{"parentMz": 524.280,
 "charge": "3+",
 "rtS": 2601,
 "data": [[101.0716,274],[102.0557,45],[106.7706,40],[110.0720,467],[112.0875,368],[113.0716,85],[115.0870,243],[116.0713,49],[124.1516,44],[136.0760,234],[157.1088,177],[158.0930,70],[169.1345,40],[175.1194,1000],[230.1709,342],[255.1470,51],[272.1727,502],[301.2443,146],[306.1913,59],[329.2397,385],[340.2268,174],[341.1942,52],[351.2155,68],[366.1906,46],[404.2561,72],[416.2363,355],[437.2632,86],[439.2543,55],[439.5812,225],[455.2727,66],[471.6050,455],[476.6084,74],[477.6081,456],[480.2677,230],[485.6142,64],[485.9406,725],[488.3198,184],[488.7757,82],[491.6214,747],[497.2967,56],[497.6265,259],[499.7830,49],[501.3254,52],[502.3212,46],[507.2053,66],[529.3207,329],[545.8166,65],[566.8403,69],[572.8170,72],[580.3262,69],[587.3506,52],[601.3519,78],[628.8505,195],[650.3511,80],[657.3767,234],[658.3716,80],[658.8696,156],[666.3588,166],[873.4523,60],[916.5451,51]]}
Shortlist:
- [TMT6plex]-VPPRQPVES[Phospho]PR	99%
Modifications: a TMT 6/10/11-plex tag on the N-terminus and phosphorylation on S9 | Theoretical neutral mass: 1569.8231 Da | Cleavages seen: 7 of 10 | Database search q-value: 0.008 | Protein: Testis-specific Y-encoded-like protein 4 (Tspyl4, Q8VD63) | Residues: 389-399 | Species: Mus musculus | Precursor neutral mass: 1569.818 Da
What each peak is:
y1	175.12
y2	272.17
b1	329.24
b4++	340.23
b5++	404.26
b7++	502.32
b8++	566.84
y1-H2O	157.11
y1-NH3	158.09
y2-NH3	255.15
y3-H3PO4	341.19
y6-H3PO4	666.36
y10-H3PO4++	572.82
b9-H3PO4++	601.35
a1	301.24
precursor-H3PO4+++	491.62
int(PPR)	351.22
Imm-Q	101.07
Imm-E	102.06
Imm-R-NH3	112.09
cleaved tag	230.17

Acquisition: The sample is from Mus musculus. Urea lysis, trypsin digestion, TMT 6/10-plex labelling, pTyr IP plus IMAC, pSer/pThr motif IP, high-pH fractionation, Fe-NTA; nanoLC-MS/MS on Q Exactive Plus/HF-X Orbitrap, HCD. Conditions of this sample: method: TMT labelled, phosphopeptide enrichment, LC-MS/MS. The proteins had been digested by trypsin. Fragmented using HCD.